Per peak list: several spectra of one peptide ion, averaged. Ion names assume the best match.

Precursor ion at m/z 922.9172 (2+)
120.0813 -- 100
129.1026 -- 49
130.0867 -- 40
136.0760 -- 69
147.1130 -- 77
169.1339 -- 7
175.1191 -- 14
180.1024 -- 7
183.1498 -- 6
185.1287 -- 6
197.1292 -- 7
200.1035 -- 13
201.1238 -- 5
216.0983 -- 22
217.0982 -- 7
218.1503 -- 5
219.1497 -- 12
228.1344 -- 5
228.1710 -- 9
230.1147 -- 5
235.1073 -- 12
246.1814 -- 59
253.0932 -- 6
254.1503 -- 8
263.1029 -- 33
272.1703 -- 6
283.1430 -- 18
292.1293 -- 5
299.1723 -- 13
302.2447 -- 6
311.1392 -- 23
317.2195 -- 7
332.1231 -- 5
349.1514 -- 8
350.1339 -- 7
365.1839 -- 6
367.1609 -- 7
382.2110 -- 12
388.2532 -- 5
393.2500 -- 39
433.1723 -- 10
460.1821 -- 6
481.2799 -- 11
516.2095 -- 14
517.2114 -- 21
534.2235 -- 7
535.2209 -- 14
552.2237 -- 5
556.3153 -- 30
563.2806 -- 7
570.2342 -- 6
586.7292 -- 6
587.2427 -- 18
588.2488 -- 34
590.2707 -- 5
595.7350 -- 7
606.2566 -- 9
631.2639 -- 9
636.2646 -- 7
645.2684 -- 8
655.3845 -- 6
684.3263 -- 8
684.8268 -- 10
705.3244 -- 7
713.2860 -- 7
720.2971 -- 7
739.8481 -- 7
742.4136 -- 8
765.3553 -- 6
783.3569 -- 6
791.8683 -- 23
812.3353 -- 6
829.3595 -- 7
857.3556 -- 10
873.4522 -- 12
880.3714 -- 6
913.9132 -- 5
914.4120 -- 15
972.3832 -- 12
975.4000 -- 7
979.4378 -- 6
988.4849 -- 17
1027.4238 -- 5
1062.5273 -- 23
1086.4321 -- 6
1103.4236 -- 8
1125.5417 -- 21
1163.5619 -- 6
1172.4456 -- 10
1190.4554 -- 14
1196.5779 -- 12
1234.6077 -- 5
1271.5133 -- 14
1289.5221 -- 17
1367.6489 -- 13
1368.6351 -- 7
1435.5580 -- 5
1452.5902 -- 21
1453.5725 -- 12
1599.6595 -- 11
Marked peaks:
147.11	y1 +K
246.18	y2 +V
393.25	y3 +F
556.32	y4 +Y
655.38	y5 +V
742.41	y6 +S
873.45	y7 +M
988.48	y8 +D
1125.54	y9 +H
563.28	y9²⁺
1196.58	y10 +A
1367.65	y12 +GN
684.33	y12²⁺
791.87	y14²⁺ +SQ
263.10	b2 +FD
350.13	b3 +S
535.22	b5 +QG
720.30	b7 +NA
857.36	b8 +H
972.38	b9 +D
1103.42	b10 +M
1190.46	b11 +S
595.74	b11²⁺
1289.52	b12 +V
645.27	b12²⁺
1452.59	b13 +Y
1599.66	b14 +F
129.10	y1-H2O
130.09	y1-NH3
228.17	y2-H2O
739.85	y13-NH3²⁺
783.36	y14-NH3²⁺
332.12	b3-H2O
460.18	b4-H2O
517.21	b5-H2O
1172.45	b11-H2O
586.73	b11-H2O²⁺
1271.51	b12-H2O
636.26	b12-H2O²⁺
1435.56	b13-NH3
235.11	a2
829.36	a8
913.91	parent-H2O²⁺
914.41	parent-NH3²⁺
216.10	int SQ
253.09	int HD
283.14	int YF-CO
311.14	int YF
433.17	int DMSV
120.08	imm(F)
136.08	imm(Y)
217.10	int SQ M+1
684.83	y12²⁺ M+1
1368.64	y12 M+1
1453.57	b13 M+1
Possible peptides:
* FDSQGNAHDMSVYFVK | 0.99
Mods: none
Theoretical neutral mass: 1843.8199 Da
Bond coverage: 14 of 15
Protein match: Flagellar hook protein FlgE (flgE, P75937)
Taxon: Escherichia coli
Residues the ladder does not order: F1-D2

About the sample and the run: In terms of species, the sample is from Escherichia coli. The spectra were recorded with HCD fragmentation.